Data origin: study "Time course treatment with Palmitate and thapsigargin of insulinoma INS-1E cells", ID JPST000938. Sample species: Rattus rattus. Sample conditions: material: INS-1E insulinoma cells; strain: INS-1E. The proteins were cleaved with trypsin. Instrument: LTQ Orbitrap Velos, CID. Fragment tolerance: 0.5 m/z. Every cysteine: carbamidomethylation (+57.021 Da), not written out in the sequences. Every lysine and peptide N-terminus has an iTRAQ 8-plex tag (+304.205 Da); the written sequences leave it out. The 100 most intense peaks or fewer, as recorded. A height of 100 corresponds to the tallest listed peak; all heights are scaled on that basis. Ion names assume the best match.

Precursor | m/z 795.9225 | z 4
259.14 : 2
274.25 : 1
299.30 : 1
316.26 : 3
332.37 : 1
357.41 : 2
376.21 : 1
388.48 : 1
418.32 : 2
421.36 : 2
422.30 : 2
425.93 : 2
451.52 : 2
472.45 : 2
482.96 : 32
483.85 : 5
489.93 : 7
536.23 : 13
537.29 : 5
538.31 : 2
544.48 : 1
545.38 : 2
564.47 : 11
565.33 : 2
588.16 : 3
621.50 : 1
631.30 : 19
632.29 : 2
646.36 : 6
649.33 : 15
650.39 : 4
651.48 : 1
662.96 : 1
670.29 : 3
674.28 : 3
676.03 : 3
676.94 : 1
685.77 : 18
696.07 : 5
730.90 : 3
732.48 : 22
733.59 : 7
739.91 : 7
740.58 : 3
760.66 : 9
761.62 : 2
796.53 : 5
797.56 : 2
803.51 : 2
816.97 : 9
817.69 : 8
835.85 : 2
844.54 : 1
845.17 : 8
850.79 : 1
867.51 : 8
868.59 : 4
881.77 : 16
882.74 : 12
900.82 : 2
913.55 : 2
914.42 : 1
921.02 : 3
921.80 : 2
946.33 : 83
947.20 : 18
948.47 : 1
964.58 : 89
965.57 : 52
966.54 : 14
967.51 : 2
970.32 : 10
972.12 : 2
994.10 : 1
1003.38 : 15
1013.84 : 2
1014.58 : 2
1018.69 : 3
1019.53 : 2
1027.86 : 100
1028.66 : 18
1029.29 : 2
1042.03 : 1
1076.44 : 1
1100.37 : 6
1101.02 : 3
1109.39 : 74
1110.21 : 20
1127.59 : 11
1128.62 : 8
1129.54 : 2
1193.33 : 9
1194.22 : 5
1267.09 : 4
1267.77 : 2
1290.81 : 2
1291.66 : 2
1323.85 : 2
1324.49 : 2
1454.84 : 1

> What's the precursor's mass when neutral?
3179.661 Da, which is the difference m/z − 1.00728 multiplied by 4.

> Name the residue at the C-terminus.
Arginine, R.

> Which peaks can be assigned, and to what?
421.36 -> y3 +M(+15.99)VR | 536.23 -> y4 +D | 649.33 -> y5 +L | 867.51 -> y7 +AF | 964.58 -> y8 +P | 482.96 -> y8++ | 1127.59 -> y9 +Y | 564.47 -> y9++ | 489.93 -> b3++ +LKQ | 696.07 -> b7++ | 760.66 -> b8++ +E | 816.97 -> b9++ +L | 881.77 -> b10++ +E | 946.33 -> b11++ +E | 1027.86 -> b12++ +Y | 1109.39 -> b13++ +Y | 1193.33 -> b15++ +PA | 631.30 -> y5-H2O | 1018.69 -> b12-H2O++ | 537.29 -> y4 M+1 | 632.29 -> y5-H2O M+1 | 650.39 -> y5 M+1 | 868.59 -> y7 M+1 | 965.57 -> y8 M+1 | 1128.62 -> y9 M+1

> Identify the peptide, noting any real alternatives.
LKQPSEVELEEYYPAFLDM(+15.99)VR 0.99

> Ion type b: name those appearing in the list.
b3, b7, b8, b9, b10, b11, b12, b13 and b15.

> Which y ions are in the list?
y3, y4, y5, y7, y8 and y9.

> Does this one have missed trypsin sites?
The number of missed sites is 1: after K2.